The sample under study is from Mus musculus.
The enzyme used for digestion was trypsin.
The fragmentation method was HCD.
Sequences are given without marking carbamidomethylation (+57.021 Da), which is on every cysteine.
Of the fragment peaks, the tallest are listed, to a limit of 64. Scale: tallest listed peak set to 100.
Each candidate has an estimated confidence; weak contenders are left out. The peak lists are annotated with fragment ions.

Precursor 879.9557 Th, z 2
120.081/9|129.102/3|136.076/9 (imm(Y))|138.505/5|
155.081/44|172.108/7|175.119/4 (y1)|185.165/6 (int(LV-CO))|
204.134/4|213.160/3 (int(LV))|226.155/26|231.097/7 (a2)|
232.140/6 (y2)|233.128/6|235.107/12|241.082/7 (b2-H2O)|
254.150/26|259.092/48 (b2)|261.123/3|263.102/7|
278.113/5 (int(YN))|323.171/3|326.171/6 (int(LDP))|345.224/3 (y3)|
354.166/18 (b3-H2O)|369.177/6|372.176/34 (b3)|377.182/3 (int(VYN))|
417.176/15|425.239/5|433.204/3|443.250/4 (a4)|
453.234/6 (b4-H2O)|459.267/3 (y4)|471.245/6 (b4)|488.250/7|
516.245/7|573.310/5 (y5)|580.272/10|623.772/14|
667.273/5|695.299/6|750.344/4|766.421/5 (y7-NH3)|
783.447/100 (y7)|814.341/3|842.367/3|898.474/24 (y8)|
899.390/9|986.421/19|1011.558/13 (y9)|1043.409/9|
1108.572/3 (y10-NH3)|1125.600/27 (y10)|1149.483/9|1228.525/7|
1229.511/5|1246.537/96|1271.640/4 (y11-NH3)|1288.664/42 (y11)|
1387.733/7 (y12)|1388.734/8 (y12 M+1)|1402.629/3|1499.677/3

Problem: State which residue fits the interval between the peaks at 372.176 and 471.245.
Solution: Measured gap 99.069 versus residue mass 99.068: a match to valine (V).

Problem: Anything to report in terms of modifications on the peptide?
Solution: No modification to report.

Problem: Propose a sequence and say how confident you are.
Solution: EELVYNLDPLNNLGR (confidence 99%)